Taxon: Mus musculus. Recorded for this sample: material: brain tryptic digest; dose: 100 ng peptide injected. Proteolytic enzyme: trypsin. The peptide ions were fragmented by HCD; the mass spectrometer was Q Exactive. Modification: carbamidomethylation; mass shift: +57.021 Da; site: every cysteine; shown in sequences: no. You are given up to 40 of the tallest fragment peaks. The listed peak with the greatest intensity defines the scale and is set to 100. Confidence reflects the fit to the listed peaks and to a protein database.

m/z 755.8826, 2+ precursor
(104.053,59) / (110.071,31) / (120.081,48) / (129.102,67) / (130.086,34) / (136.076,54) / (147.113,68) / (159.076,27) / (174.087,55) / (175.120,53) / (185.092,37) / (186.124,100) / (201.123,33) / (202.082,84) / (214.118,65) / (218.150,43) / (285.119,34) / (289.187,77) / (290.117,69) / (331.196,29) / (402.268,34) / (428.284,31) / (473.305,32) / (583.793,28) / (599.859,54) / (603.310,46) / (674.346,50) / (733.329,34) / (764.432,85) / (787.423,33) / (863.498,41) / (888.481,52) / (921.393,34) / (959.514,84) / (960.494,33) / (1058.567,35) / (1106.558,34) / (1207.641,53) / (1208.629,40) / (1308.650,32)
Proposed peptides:
  TGMYVATLAGSQSPK | 99%
Modifications: none
Precursor error: +0.6 ppm
Explained intensity: 35%
Protein match: Sodium-dependent proline transporter (Slc6a7, Q6PGE7)
Position in protein: 588-602
Species: Mus musculus
Peak identities:
  959.514 y10
  290.117 b3
  147.113 y1
  129.102 y1-H2O
  104.053 imm M
  136.076 imm Y
  888.481 y9
  674.346 y7
  603.310 y6
  130.086 y1-NH3
  787.423 y8
  331.196 y3
  159.076 b2
Looks chimeric with: NSTTDQVYQAIAAK (2+), giving b2 202.082, y2 218.150, y3 289.187, y4 402.268, y5 473.305, y7 764.432, y8 863.498